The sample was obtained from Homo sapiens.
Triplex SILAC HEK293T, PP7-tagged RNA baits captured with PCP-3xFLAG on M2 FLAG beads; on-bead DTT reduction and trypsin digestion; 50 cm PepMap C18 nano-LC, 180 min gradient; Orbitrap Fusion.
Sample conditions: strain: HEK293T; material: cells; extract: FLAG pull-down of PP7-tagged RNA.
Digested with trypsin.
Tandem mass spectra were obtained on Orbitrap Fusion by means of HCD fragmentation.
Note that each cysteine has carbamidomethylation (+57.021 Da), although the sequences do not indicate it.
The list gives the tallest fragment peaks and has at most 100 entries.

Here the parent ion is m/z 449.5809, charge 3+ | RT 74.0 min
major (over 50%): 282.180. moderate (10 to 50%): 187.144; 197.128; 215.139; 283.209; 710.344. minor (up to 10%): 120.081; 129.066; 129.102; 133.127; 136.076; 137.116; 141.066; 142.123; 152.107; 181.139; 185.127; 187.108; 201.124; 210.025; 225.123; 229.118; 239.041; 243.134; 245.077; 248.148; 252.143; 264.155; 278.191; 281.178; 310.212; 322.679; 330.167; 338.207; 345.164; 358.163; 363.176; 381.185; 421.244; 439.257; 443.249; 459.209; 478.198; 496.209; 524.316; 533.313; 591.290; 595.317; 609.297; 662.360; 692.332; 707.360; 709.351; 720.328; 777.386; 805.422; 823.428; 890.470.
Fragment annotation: 282.180 is y2, 215.139 is a2, 185.127 is y1, 496.209 is internal DEK(+8)D, 777.386 is y6, 381.185 is internal DEK(+8), 330.167 is internal TLD, 363.176 is internal DEK(+8)-H2O, 243.134 is b2, 662.360 is y5, 459.209 is internal TLDE, 225.123 is b2-H2O, 201.124 is internal LD-CO, 439.257 is b4-H2O, 890.470 is y7, 245.077 is internal DE, 229.118 is internal LD, 252.143 is internal K(+8)D, 443.249 is internal LTLD, 322.679 is y5-H2O 2+, 358.163 is internal LDE, 533.313 is y4, 338.207 is b3-H2O
Proposed peptide: ELLTLDEK(+8)DPR(+10) (very strong, 99%)
Molecular formula: C45[13C]12H97N9[15N]6O21
Calculated monoisotopic mass: 1345.7208 Da
Precursor error: +0.0 ppm
Bonds covered: 7 of 10
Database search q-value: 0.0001
Order taken from the database: E1-L2, L3-T4, K8-D9